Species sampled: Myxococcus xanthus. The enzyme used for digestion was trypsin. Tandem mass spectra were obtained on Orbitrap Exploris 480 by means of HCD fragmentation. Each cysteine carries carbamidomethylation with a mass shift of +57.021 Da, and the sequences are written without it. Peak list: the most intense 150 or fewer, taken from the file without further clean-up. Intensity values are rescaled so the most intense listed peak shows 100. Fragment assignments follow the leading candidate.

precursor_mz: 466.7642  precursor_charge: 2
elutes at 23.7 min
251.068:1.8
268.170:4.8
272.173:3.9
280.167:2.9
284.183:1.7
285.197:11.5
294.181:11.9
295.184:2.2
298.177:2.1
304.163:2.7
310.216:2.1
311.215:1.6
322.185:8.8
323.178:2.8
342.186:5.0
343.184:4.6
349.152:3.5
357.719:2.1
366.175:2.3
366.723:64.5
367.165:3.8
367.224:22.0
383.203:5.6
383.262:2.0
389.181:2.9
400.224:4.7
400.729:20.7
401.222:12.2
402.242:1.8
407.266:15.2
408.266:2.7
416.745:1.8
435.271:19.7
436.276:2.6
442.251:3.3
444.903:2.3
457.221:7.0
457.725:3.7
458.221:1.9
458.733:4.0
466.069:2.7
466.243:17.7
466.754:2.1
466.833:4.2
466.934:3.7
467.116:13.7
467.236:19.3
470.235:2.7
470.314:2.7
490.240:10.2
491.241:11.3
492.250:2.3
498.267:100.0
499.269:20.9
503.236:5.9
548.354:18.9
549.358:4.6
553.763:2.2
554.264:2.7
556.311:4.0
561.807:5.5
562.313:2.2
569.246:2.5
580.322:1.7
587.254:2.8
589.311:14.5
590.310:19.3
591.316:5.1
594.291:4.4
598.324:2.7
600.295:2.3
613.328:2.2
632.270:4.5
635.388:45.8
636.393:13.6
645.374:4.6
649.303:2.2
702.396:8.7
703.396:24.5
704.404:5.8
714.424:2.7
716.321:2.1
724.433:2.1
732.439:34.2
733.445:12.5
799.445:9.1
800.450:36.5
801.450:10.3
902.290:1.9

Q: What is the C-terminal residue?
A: R, arginine.

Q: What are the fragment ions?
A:
322.185: y2
435.271: y3
548.354: y4
635.388: y5
732.439: y6
366.723: y6^2
402.242: y7^2
714.424: y6-H2O
357.719: y6-H2O^2
280.167: internal PSL-H2O
298.177: internal PSL
367.224: y6^2 13C
436.276: y3 13C
549.358: y4 13C
636.393: y5 13C
733.445: y6 13C

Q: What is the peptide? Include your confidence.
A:
  EAPSLLFR, probability 99%
Probable co-eluting peptide: MPLVWER, 2+, precursor 465.75. Ions: y2 304.163, b3 342.186, y3 490.240, y4 589.311, y5 702.396, y6 799.445